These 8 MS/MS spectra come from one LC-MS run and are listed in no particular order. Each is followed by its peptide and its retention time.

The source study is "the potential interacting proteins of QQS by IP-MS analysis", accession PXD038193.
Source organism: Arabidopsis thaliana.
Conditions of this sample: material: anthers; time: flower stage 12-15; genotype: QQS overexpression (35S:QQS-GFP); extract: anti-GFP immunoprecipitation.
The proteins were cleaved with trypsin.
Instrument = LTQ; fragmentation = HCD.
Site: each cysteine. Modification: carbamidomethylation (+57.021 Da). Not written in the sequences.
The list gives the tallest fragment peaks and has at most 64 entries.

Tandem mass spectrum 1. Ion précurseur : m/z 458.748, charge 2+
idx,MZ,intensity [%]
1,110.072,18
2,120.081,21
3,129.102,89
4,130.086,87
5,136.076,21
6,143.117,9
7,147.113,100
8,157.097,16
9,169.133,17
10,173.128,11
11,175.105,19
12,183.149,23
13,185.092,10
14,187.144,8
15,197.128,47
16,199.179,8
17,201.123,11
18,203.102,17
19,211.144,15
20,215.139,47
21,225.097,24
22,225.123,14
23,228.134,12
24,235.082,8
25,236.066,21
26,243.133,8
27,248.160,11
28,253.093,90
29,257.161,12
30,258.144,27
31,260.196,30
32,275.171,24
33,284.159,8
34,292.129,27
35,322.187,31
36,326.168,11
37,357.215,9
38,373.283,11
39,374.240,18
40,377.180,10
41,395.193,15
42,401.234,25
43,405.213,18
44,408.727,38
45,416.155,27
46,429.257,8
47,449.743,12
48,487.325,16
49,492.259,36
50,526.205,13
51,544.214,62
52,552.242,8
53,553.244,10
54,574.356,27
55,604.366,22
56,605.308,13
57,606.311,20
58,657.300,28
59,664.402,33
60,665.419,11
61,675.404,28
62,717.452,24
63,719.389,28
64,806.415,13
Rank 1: DHYQILK, high
Annotation:
y1 147.113
b2 253.093
y1-H2O 129.102
y1-NH3 130.086
b4 544.214
y5 664.402
y2 260.196
b5 657.300
b3 416.155
y6++ 401.234
a2 225.097
immonium Y 136.076
int(YQI) 405.213
immonium H 110.072
b4-H2O 526.205
precursor-H2O++ 449.743
y3 373.283
b6-NH3++ 377.180
b2-H2O 235.082
Elution time: 19.1 minutes

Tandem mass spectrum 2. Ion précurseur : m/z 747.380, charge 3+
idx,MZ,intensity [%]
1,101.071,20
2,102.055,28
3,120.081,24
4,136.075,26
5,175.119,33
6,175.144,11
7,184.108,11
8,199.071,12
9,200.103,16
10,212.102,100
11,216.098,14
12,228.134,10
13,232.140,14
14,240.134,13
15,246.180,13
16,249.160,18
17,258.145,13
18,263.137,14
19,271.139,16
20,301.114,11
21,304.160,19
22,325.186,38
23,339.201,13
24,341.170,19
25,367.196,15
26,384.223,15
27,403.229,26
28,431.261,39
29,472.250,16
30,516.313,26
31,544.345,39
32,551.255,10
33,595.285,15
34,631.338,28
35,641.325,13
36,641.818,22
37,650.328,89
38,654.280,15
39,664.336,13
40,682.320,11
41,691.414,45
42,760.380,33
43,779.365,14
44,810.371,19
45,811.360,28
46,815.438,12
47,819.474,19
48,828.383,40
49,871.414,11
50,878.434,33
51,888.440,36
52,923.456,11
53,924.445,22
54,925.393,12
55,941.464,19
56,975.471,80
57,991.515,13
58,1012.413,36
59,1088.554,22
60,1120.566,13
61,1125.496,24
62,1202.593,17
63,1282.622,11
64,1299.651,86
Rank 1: QAAINNSEIPNLSQEDIVER, high
Annotation:
int(PN) 212.102
y11++ 650.328
y11 1299.651
y8 975.471
b8 828.383
int(IPN) 325.186
y7 888.440
y6 760.380
y1 175.119
immonium E 102.055
y5 631.338
b8-NH3 811.360
y4 516.313
y3 403.229
y9 1088.554
y11-NH3++ 641.818
b9-NH3 924.445
a1 101.071
y2 304.160
b9 941.464
b8-H2O 810.371
y10 1202.593
b2 200.103
b3 271.139
b4 384.223
b4-NH3 367.196
b6-NH3 595.285
int(SQ) 216.098
y11-H2O++ 641.325
b9-H2O 923.456
y11-NH3 1282.622
int(PN-CO) 184.108
b7-NH3 682.320
y7-NH3 871.414
int(IN) 228.134
Elution time: 41.4 minutes

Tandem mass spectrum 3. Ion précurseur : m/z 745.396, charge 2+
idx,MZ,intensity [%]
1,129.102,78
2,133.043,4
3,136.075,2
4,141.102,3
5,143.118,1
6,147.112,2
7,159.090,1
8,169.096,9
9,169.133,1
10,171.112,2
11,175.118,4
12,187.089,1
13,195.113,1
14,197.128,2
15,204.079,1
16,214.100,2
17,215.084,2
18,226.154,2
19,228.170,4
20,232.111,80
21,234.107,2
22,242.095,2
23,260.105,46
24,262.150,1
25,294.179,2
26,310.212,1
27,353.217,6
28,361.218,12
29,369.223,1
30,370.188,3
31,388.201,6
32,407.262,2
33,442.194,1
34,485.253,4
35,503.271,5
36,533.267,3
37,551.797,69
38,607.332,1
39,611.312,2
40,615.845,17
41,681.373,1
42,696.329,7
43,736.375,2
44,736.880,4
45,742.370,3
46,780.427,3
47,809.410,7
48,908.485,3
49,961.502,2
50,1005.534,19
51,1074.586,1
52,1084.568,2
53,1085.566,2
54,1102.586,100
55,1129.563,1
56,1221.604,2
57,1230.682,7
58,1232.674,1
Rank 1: CVKPPVIYGDVSR, high
Annotation:
y10 1102.586
a2 232.111
y10++ 551.797
b2 260.105
y9 1005.534
y11++ 615.845
y3 361.218
y11 1230.682
y6 696.329
y7 809.410
b3 388.201
y9++ 503.271
y1 175.118
a1 133.043
precursor-NH3++ 736.880
b4 485.253
int(VK) 228.170
y5 533.267
y8 908.485
b3-H2O 370.188
y10-NH3 1085.566
int(PPVI) 407.262
int(KP) 226.154
int(PPV) 294.179
y10-H2O 1084.568
b2-H2O 242.095
int(PV) 197.128
immonium Y 136.075
b10 1129.563
int(PVI) 310.212
int(PV-CO) 169.133
b6 681.373
y2 262.150
y11-NH3++ 607.332
int(PP) 195.113
Elution time: 26.0 minutes

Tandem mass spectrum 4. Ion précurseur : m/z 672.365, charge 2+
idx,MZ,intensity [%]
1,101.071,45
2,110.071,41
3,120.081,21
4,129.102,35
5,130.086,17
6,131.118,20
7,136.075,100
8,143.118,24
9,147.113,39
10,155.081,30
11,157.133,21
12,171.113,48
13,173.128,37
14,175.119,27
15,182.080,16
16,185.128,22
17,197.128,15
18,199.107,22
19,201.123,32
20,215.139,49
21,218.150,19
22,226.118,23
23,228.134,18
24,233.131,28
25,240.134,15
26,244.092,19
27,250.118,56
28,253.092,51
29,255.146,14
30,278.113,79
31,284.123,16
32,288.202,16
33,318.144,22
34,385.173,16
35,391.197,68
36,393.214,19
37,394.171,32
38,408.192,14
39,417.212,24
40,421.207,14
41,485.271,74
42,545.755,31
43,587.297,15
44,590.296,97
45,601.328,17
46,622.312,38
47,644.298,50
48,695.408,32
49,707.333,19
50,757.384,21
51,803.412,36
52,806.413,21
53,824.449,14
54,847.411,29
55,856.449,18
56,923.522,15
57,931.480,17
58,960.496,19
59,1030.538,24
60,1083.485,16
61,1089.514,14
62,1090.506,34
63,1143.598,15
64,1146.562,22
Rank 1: VTGYVEPLPPGSK, high
Annotation:
immonium Y 136.075
y5 485.271
y1 147.113
a2 173.128
y1-H2O 129.102
b2 201.123
y7 695.408
a4 393.214
y1-NH3 130.086
y9 923.522
y11 1143.598
b3-H2O 240.134
y8 824.449
b4 421.207
Elution time: 23.6 minutes

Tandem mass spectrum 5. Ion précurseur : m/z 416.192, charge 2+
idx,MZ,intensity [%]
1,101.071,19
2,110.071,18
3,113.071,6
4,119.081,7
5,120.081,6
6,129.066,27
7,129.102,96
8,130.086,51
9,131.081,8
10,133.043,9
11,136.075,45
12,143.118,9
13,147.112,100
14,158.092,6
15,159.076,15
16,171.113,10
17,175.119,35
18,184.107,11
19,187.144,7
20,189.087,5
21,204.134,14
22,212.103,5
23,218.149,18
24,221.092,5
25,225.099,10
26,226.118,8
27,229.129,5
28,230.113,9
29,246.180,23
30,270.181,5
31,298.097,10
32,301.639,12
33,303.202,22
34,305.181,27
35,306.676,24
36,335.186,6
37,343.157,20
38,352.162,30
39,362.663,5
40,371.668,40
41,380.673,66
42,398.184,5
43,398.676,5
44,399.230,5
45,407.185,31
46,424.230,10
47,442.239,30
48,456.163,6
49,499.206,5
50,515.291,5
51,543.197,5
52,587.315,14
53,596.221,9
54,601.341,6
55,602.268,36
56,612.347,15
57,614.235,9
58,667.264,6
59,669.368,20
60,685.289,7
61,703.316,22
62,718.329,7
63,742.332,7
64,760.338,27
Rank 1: AGTCHSAK, high
Annotation:
y1 147.112
y1-H2O 129.102
y7++ 380.673
y1-NH3 130.086
y7-H2O++ 371.668
y5 602.268
precursor-H2O++ 407.185
y6++ 352.162
y4 442.239
y3 305.181
y7 760.338
b2 129.066
y6 703.316
y6-H2O++ 343.157
a2 101.071
immonium H 110.071
y2 218.149
int(GT) 159.076
y5++ 301.639
int(CH) 298.097
y4-H2O 424.230
int(HS) 225.099
immonium C(cam) 133.043
b6-H2O 596.221
b6 614.235
b3 230.113
int(GT-CO) 131.081
y7-H2O 742.332
int(GTCH) 456.163
b7-H2O 667.264
b3-H2O 212.103
Elution time: 7.5 minutes

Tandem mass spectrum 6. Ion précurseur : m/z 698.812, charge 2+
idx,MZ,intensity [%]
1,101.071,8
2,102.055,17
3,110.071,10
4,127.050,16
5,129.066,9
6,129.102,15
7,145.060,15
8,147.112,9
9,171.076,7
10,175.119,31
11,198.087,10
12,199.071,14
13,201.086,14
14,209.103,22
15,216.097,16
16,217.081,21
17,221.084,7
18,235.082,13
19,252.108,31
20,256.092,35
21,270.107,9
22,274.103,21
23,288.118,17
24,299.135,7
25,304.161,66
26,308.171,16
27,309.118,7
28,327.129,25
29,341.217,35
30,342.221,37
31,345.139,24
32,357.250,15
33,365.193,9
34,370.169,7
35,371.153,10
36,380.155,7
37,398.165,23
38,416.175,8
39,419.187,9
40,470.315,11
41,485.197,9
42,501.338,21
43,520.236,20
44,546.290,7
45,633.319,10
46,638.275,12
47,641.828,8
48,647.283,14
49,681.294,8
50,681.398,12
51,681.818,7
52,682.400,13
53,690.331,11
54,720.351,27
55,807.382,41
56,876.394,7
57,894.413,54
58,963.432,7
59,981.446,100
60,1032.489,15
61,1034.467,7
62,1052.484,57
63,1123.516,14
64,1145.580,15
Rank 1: GSEAASSSSITDER, fairly high
Annotation:
y9 981.446
y2 304.161
y10 1052.484
y8 894.413
y7 807.382
b3-H2O 256.092
y1 175.119
y6 720.351
b4-H2O 327.129
b4 345.139
b5-H2O 398.165
b3 274.103
int(SE) 217.081
y4 520.236
immonium E 102.055
int(SEA) 288.118
b2-H2O 127.050
b2 145.060
int(SE-H2O) 199.071
y11 1123.516
int(EA) 201.086
y5 633.319
int(SEA-H2O) 270.107
b6-H2O 485.197
y3 419.187
b5 416.175
y9-H2O 963.432
y10-H2O 1034.467
Elution time: 10.0 minutes

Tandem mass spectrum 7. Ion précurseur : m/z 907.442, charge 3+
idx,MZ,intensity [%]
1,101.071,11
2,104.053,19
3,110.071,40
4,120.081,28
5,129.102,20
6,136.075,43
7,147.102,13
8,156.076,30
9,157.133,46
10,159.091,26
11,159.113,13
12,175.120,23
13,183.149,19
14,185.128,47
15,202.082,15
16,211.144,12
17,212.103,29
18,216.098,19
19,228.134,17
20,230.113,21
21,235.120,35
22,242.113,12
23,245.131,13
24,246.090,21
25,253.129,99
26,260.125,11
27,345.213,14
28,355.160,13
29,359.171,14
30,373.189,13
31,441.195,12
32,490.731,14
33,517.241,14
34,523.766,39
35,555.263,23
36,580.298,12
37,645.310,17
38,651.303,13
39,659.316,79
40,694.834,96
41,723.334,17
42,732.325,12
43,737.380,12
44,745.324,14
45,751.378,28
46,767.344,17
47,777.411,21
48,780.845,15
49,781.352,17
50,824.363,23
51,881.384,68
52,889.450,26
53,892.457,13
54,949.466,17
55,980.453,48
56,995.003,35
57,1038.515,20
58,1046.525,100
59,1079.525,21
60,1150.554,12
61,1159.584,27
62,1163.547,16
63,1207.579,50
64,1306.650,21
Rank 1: AIMNSQSPNPNFLVGAVVGGPDQHDR, high
Annotation:
y8 881.384
y12 1207.579
y9 980.453
b2 185.128
a2 157.133
immonium H 110.071
y19++ 995.003
int(GGP) 212.103
immonium F 120.081
y17++ 889.450
y4 555.263
y1 175.120
y7 824.363
y13 1306.650
y10 1079.525
y20++ 1038.515
immonium M 104.053
y6 767.344
int(VGA) 228.134
b5 517.241
y9++ 490.731
int(PNF) 359.171
y11 1150.554
b7 732.325
y8++ 441.195
immonium Q 101.071
Elution time: 50.3 minutes

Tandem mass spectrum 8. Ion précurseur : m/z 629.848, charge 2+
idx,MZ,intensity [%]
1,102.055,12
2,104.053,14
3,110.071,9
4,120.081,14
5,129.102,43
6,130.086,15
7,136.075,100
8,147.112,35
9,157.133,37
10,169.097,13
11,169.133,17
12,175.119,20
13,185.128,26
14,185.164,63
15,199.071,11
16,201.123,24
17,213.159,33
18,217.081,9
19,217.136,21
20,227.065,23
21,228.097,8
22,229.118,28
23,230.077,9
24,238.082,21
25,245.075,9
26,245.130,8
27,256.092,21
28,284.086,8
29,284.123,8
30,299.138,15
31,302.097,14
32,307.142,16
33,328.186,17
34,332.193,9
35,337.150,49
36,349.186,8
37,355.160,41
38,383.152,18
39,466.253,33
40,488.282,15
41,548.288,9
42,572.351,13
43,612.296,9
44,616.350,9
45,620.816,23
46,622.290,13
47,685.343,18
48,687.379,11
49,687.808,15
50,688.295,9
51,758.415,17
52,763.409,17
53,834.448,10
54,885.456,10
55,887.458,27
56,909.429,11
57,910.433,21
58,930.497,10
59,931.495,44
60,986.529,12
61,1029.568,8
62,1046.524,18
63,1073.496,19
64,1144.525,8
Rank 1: VLDPAFQGVGQK, fairly high
Annotation:
a2 185.164
y9 931.495
y1-H2O 129.102
y1 147.112
y9++ 466.253
b2 213.159
y10 1046.524
b3 328.186
y7 763.409
y1-NH3 130.086
y5 488.282
immonium F 120.081
y8 834.448
y3 332.193
int(DPA) 284.123
Elution time: 27.4 minutes